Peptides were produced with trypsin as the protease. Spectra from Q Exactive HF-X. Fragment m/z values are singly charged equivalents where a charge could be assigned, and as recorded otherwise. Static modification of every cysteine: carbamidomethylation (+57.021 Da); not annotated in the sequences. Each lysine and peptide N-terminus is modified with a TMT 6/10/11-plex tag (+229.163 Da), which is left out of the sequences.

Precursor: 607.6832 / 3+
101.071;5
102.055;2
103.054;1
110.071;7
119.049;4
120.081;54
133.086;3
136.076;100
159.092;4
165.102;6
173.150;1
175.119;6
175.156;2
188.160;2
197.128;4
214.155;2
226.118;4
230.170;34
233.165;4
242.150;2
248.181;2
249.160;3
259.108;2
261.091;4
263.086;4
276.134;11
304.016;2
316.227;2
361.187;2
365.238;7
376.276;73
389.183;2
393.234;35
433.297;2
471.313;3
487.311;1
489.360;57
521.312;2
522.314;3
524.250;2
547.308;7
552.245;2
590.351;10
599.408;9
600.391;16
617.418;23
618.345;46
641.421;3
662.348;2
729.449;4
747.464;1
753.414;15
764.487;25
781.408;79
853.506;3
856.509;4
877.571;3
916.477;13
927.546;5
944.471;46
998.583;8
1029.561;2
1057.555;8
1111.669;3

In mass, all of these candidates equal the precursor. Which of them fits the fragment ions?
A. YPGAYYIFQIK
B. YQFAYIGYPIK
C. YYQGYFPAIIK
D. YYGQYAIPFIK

A, that is, YPGAYYIFQIK. Tally of matched b and y ions: 11 for A, 3 for B, 3 for C and 3 for D.

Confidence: very strong
Ion assignments:
ion	m/z
y(1)	376.276
y(2)	489.360
y(3)	617.418
y(4)	764.487
y(5)	877.571
b(1)	393.234
b(3)	547.308
b(4)	618.345
b(5)	781.408
b(6)	944.471
b(7)	1057.555
y(3)-H2O	599.408
y(3)-NH3	600.391
y(4)-NH3	747.464
a(1)	365.238
a(4)	590.351
a(5)	753.414
a(6)	916.477
a(7)	1029.561
internal QI-CO	214.155
internal PGA	226.118
internal QI	242.150
internal FQ	276.134
internal PGAY	389.183
internal PGAYY	552.245
immonium Q	101.071
immonium F	120.081
immonium Y	136.076
cleaved tag	230.170